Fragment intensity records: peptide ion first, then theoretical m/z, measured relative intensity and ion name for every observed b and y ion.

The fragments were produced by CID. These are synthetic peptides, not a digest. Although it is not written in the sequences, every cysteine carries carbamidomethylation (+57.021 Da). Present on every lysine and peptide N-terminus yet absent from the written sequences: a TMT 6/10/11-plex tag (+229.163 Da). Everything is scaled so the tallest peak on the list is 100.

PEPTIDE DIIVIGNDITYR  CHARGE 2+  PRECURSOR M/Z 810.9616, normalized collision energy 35
338.182 3 y_2
345.197 51 b_1
439.230 6 y_3
458.281 52 b_2
552.314 100 y_4
571.365 75 b_3
667.341 5 y_5
670.434 89 b_4
781.384 10 y_6
783.518 51 b_5
838.405 63 y_7
840.539 11 b_6
951.489 64 y_8
954.582 7 b_7
1050.558 69 y_9
1069.609 81 b_8
1163.642 58 y_10
1182.693 12 b_9
1276.726 36 y_11
1283.741 8 b_10
1446.804 5 b_11

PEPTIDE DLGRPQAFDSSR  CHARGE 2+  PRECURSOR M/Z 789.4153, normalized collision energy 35
345.197 6 b_1
349.183 26 y_3
458.281 2 b_2
464.210 1 y_4
515.303 1 b_3
532.268 1 y_9^2
611.278 2 y_5
615.327 10 b_9^2
617.320 100 y_11^2
671.404 7 b_4
682.315 2 y_6
702.359 5 b_11^2
768.457 7 b_5
907.427 17 y_8
1114.621 1 b_8
1229.648 31 b_9
1233.633 3 y_11
1403.712 3 b_11

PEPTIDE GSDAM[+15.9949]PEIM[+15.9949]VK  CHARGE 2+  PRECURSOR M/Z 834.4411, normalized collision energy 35
287.192 2 b_1
374.224 4 b_2
376.276 18 y_1
475.344 11 y_2
489.251 100 b_3
560.288 14 b_4
622.380 12 y_3
707.323 38 b_5
735.464 13 y_4
804.376 28 b_6
864.506 2 y_5
933.419 11 b_7
961.559 38 y_6
1046.503 12 b_8
1108.594 3 y_7
1179.631 32 y_8
1193.538 3 b_9
1292.606 9 b_10
1294.658 4 y_9
1381.690 1 y_10